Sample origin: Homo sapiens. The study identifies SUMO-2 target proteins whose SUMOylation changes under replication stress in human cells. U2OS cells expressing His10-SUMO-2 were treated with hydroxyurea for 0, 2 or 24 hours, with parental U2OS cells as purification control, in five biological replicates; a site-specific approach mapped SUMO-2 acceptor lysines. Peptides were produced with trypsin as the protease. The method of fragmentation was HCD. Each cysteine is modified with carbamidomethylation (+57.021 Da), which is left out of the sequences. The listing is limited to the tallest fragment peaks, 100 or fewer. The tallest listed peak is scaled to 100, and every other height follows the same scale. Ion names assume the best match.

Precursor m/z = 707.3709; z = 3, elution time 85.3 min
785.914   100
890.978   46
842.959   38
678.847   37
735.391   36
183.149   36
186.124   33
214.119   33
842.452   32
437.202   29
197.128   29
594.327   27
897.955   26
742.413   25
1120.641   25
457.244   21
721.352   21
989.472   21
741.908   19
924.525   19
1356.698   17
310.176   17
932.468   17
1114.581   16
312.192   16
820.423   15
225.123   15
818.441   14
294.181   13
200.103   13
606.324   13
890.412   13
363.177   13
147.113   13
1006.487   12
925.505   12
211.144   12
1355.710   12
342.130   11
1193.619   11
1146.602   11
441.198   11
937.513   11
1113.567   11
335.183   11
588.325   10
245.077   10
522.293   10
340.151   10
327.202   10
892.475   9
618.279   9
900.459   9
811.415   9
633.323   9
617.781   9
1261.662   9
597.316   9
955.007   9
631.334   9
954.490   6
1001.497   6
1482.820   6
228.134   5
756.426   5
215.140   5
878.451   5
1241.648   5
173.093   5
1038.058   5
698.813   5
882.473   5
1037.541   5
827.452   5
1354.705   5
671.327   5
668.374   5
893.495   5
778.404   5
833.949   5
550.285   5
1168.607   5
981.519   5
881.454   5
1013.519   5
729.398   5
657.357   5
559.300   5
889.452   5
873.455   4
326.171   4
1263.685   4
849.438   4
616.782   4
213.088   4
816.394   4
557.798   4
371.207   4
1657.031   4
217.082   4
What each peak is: 147.113 -> y(1) +K, 310.176 -> y(2) +Y, 457.244 -> y(3) +F, 1193.619 -> y(9), 597.316 -> y(9)++, 1356.698 -> y(10) +Y, 678.847 -> y(10)++, 735.391 -> y(11)++ +I, 785.914 -> y(12)++ +T, 842.452 -> y(13)++ +L, 890.978 -> y(14)++ +P, 594.327 -> y(14)+++, 225.123 -> b(2) +[Gln->pyro-Glu]-QL, 340.151 -> b(3) +D, 437.202 -> b(4) +P, 550.285 -> b(5) +L, 1006.487 -> y(7)-NH3, 833.949 -> y(13)-NH3++, 882.473 -> y(14)-NH3++, 633.323 -> b(6)-H2O, 197.128 -> a(2), 522.293 -> a(5), 294.181 -> int(PLT-H2O), 312.192 -> int(PLT), 326.171 -> int(LDP), 842.959 -> y(13)++ isotope
Rank 1: [Gln->pyro-Glu]-QLDPLTIYGIRCHLFYK
Probability correct: 0.99
Molecular formula: C100H150N24O25S
Precursor error: -0.8 ppm
Intensity explained: 43%
Bond coverage: 10 of 16
Organism: Homo sapiens